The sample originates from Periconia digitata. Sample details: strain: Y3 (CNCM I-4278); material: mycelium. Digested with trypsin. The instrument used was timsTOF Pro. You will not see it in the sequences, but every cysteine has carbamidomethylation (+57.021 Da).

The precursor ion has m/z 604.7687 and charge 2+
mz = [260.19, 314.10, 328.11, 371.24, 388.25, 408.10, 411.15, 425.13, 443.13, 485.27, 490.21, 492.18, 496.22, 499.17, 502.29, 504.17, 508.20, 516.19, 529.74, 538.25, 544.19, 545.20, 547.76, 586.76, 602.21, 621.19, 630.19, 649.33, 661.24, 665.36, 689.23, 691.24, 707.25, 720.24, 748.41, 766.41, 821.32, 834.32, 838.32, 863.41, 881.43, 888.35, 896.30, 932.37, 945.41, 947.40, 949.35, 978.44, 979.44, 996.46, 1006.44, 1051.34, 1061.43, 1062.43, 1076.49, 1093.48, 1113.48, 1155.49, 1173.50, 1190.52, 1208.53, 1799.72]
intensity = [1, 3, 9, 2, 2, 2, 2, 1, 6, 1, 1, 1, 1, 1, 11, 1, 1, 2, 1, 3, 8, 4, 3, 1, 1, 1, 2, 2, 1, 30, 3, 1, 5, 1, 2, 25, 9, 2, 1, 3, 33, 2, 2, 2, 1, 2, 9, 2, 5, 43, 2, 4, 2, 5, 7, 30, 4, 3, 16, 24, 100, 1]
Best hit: DPDDTYNQLK (confident)
Monoisotopic mass: 1207.5357 Da
Precursor mass error: -10.6 ppm
Order not fixed by the main ion series: D1-P2
Fragment ions: parent = 1208.53 | y8 = 996.46 | y7 = 881.43 | y5 = 665.36 | y6 = 766.41 | y4 = 502.29 | b8 = 949.35 | b3 = 328.11 | b5 = 544.19 | y9-NH3 = 1076.49 | b9 = 1062.43 | y8-NH3 = 979.44 | b6 = 707.25 | b6-H2O = 689.23 | y9-H2O²⁺ = 538.25 | a5 = 516.19 | y3 = 388.25 | y2 = 260.19 | y4-NH3 = 485.27 | b4-H2O = 425.13